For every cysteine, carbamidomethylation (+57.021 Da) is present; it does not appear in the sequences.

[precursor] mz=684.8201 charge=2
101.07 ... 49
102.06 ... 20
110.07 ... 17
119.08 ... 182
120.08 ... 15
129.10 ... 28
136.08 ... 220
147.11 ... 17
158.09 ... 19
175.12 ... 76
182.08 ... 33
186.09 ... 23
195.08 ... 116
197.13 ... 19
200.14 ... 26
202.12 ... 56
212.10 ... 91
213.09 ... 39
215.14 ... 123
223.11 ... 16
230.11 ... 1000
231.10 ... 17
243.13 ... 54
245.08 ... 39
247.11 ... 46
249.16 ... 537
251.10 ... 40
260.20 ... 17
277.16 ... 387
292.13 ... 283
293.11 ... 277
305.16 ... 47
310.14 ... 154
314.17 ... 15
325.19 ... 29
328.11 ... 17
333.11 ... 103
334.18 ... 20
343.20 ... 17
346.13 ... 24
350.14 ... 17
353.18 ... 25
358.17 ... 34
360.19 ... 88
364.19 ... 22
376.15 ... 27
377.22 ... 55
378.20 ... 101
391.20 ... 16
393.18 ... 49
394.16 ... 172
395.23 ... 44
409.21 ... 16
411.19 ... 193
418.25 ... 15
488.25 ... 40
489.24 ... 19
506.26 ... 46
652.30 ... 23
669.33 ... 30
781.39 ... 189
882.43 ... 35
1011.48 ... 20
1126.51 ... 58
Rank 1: LEDETPSSSFTR
ID confidence: fairly confident
Modifications: none
Formula: C57H89N15O24
Matched intensity: 12%
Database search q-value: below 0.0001
Residues whose order the peaks leave open: L1-E2, P6-T11
Peaks accounted for:
101.07 ... 49 "?"
102.06 ... 20 "Imm-E"
110.07 ... 17 "?"
119.08 ... 182 "?"
120.08 ... 15 "Imm-F"
129.10 ... 28 "?"
136.08 ... 220 "?"
147.11 ... 17 "?"
158.09 ... 19 "y1-NH3"
175.12 ... 76 "y1"
182.08 ... 33 "?"
186.09 ... 23 "?"
195.08 ... 116 "?"
197.13 ... 19 "?"
200.14 ... 26 "?"
202.12 ... 56 "?"
212.10 ... 91 "?"
213.09 ... 39 "?"
215.14 ... 123 "a2"
223.11 ... 16 "?"
230.11 ... 1000 "?"
231.10 ... 17 "?"
243.13 ... 54 "b2"
245.08 ... 39 "?"
247.11 ... 46 "?"
249.16 ... 537 "?"
251.10 ... 40 "?"
260.20 ... 17 "?"
277.16 ... 387 "?"
292.13 ... 283 "?"
293.11 ... 277 "?"
305.16 ... 47 "?"
310.14 ... 154 "?"
314.17 ... 15 "?"
325.19 ... 29 "?"
328.11 ... 17 "?"
333.11 ... 103 "?"
334.18 ... 20 "?"
343.20 ... 17 "?"
346.13 ... 24 "?"
350.14 ... 17 "?"
353.18 ... 25 "?"
358.17 ... 34 "b3"
360.19 ... 88 "?"
364.19 ... 22 "?"
376.15 ... 27 "?"
377.22 ... 55 "?"
378.20 ... 101 "?"
391.20 ... 16 "y7++"
393.18 ... 49 "?"
394.16 ... 172 "?"
395.23 ... 44 "?"
409.21 ... 16 "?"
411.19 ... 193 "?"
418.25 ... 15 "?"
488.25 ... 40 "?"
489.24 ... 19 "?"
506.26 ... 46 "?"
652.30 ... 23 "?"
669.33 ... 30 "?"
781.39 ... 189 "y7"
882.43 ... 35 "y8"
1011.48 ... 20 "y9"
1126.51 ... 58 "y10"

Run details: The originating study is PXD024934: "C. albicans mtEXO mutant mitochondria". Organism: Candida albicans. Sample details: material: isolated mitochondria; extract: FASP trypsin digest. The digest was prepared with trypsin. MS2 spectra: HCD, acquired on LTQ Orbitrap Elite.